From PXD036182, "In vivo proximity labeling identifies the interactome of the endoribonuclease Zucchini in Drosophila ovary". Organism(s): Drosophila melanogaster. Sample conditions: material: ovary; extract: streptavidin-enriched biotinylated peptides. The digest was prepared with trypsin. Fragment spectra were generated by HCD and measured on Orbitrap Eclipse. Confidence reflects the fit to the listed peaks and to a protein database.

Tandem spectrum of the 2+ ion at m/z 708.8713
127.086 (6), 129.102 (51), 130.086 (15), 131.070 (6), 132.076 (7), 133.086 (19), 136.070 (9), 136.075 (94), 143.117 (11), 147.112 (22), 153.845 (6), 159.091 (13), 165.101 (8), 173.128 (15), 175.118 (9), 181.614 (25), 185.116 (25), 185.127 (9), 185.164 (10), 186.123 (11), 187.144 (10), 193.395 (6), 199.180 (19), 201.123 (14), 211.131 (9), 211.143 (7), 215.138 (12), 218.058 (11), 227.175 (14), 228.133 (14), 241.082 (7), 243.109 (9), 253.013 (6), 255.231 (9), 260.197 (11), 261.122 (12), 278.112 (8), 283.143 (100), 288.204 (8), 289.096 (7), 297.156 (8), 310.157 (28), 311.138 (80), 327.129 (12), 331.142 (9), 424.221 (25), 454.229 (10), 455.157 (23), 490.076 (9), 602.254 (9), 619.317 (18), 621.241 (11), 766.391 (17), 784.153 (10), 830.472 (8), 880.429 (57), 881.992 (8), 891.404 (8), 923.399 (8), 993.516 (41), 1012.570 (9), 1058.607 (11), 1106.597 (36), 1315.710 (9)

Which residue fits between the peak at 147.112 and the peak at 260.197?
The peaks are 113.085 apart, matching leucine or isoleucine (L/I) with residue mass 113.084.

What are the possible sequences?
YFLINFC[Carbamidomethyl]QAIK
Match probability: 0.99

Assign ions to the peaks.
y1-H2O	129.102
y1-NH3	130.086
immonium Y	136.075
y1	147.112
internal AI	185.127
internal LI-CO	199.180
internal LI	227.175
internal IN	228.133
y2	260.197
a2	283.143
internal C[Carbamidomethyl]Q	289.096
b2	311.138
b3	424.221
y5	619.317
y6	766.391
y7	880.429
y8	993.516
y9	1106.597

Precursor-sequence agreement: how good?
Referenced to the computed m/z of 708.8708, the error is +0.6 ppm.

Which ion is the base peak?
The peak at m/z 283.143 is assigned to a2, which represents the first 2 residues (YF), charge 1+, minus CO.